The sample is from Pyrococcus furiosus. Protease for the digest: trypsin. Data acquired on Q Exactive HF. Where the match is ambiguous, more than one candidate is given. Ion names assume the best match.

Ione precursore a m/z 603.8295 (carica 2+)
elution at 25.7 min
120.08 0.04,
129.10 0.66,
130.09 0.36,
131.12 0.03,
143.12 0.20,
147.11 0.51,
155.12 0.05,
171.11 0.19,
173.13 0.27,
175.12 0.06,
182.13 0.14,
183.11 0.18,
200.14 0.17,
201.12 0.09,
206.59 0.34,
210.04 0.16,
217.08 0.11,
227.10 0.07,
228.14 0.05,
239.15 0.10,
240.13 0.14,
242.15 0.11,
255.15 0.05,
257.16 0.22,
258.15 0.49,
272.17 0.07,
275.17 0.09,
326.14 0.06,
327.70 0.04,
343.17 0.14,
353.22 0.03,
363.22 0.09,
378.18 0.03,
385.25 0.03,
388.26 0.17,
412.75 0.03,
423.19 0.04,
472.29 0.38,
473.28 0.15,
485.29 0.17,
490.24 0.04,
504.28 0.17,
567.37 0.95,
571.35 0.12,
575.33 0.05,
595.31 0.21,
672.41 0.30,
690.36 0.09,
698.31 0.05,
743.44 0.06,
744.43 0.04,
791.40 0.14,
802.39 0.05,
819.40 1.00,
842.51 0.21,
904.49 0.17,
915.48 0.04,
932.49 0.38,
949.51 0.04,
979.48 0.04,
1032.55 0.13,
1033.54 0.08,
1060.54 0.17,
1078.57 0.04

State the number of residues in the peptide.
Length: 10 residues.

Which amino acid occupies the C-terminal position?
K, lysine.

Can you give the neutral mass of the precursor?
(m/z − 1.00728) × 2 = 1205.644 Da.

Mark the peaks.
* 120.08 = imm. F
* 129.10 = y1-18
* 130.09 = y1-17
* 147.11 = y1
* 257.16 = y2-18
* 258.15 = y2-17
* 275.17 = y2
* 326.14 = b3-17
* 343.17 = b3
* 388.26 = y3
* 490.24 = b4
* 595.31 = precursor-17(2+)
* 690.36 = b6
* 791.40 = a7
* 819.40 = b7
* 904.49 = a8
* 932.49 = b8
* 1032.55 = a9
* 1060.54 = b9

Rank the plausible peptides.
ADRFISELQK - 99%